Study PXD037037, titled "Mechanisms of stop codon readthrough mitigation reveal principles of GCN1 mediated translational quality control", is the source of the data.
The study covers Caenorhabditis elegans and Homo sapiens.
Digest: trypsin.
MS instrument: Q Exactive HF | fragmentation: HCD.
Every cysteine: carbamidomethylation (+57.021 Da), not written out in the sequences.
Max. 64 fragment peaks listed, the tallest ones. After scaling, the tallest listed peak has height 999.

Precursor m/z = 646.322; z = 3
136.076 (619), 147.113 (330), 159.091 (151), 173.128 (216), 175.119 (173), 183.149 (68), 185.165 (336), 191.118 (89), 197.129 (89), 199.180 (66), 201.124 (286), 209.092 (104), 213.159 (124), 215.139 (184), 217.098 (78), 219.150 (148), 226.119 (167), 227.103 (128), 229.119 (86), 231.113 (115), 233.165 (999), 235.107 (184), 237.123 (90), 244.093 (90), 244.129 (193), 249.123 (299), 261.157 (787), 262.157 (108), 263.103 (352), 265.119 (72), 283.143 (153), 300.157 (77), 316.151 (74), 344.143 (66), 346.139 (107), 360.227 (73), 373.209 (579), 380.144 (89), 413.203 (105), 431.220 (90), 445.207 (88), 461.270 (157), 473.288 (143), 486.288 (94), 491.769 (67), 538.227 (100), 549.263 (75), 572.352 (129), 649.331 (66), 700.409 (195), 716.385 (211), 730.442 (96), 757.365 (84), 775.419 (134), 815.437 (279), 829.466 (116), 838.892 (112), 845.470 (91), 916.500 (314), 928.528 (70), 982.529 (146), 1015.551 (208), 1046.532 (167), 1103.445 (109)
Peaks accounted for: y1 +K (147.113), y3 +VN (360.227), y4 +T (461.270), y7 +GVI (730.442), y8 +D (845.470), y9 +H (982.529), y9^2 (491.769), y11^2 +WE (649.331), y13^2 +TD (757.365), b2 +LF (261.157), b14^2 (838.892), y2-NH3 (244.129), a2 (233.165), int. YTD (380.144), imm(Y) (136.076), imm(W) (159.091)
Shortlist:
#1 LFYTDWEHDGVITVNK, 99%
Modified residues: none; Monoisotopic mass: 1935.9367 Da; Bonds covered: 10 of 15; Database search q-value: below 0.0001; Source protein: EGF-like domain-containing protein (gldi-2, Q7JP80); Organism: Caenorhabditis elegans; Neutral mass: 1935.944 Da
Likely also present: FDISITELPEK [z=2] - b2 (263.103), y3 (373.209), y4 (486.288), y6 (716.385), y7 (829.466), y8 (916.500)